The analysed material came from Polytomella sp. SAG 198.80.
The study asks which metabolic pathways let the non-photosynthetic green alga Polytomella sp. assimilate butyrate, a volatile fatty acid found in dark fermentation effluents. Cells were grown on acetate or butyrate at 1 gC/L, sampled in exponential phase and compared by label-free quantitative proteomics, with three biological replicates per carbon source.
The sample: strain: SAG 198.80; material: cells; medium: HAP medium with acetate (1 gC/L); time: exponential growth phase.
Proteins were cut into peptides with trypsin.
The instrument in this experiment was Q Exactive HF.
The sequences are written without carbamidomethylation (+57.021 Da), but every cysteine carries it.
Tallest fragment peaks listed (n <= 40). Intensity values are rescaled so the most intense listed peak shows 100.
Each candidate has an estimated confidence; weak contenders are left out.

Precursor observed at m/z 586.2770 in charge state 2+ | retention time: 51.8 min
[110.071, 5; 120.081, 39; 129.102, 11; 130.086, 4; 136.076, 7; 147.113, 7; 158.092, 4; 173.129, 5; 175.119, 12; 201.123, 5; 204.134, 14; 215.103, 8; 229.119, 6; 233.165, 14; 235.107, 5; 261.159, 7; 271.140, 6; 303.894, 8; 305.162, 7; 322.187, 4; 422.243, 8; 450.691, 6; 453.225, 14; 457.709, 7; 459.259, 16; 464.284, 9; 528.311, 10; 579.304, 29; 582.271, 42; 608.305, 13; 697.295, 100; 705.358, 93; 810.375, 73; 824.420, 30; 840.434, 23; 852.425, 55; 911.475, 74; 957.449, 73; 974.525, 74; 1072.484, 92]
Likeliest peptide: VDFIDEMFR
ID confidence: 99%
Not ruled out: none
Theoretical neutral mass: 1170.5379 Da; Intensity explained: 49%; Cleavages seen: 8 of 8; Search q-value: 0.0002; Precursor neutral mass: 1170.539 Da; Order not shown by the fragments: none
Marked peaks:
* 120.081 = imm. F
* 158.092 = y1-NH3
* 175.119 = y1
* 201.123 = int(ID-CO)
* 215.103 = b2
* 229.119 = int(ID)
* 233.165 = int(FI-CO)
* 261.159 = int(FI)
* 305.162 = y2-NH3
* 322.187 = y2
* 453.225 = y3
* 582.271 = y4
* 697.295 = y5
* 810.375 = y6
* 957.449 = y7
* 1072.484 = y8